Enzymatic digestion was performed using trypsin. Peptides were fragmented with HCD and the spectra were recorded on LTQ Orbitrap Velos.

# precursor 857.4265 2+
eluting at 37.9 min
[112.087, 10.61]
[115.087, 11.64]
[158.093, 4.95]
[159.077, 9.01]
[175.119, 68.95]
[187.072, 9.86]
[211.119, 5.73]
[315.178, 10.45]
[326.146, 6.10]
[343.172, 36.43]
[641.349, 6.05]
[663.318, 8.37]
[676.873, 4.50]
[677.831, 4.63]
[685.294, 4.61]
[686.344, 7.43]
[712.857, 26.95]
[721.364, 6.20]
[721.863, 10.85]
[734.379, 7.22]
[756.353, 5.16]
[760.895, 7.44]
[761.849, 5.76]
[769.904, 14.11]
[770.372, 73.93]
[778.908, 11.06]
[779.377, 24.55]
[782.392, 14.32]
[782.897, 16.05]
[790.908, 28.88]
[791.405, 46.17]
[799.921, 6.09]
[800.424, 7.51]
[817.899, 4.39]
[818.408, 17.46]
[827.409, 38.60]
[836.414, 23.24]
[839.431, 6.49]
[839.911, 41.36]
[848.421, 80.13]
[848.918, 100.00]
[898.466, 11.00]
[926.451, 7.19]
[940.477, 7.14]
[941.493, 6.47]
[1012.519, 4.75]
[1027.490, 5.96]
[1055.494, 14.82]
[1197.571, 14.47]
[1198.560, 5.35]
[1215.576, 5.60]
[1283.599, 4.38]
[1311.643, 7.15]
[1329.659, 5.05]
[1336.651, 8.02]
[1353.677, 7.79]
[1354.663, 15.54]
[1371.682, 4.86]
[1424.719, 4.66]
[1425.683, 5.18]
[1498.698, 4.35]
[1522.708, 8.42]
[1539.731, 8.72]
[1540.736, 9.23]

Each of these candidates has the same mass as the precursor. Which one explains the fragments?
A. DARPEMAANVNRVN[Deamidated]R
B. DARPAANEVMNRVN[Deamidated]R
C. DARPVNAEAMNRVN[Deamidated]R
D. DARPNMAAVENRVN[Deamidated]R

D.

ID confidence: 99%
Assigned peaks: precursor-17^2 = 848.92, precursor-18^2 = 848.42, b14^2 = 770.37, y1 = 175.12, y14-17^2 = 791.41, b3 = 343.17, y14-18^2 = 790.91, b13^2 = 712.86, y12-17 = 1354.66, b10 = 1055.49, imm(R-17) = 112.09, a3 = 315.18, b2 = 187.07, b14 M+1 = 1540.74, a2 = 159.08, b14 = 1539.73, b14-17 = 1522.71, b12^2 = 663.32, y12-18 = 1353.68, y14^2 M+1 = 800.42, y12^2 = 686.34, b9 = 926.45, b3-17 = 326.15, y14^2 = 799.92, b7 = 756.35, y1-17 = 158.09, y12 = 1371.68, y9-17 = 1012.52, b13 = 1424.72, y12-17^2 = 677.83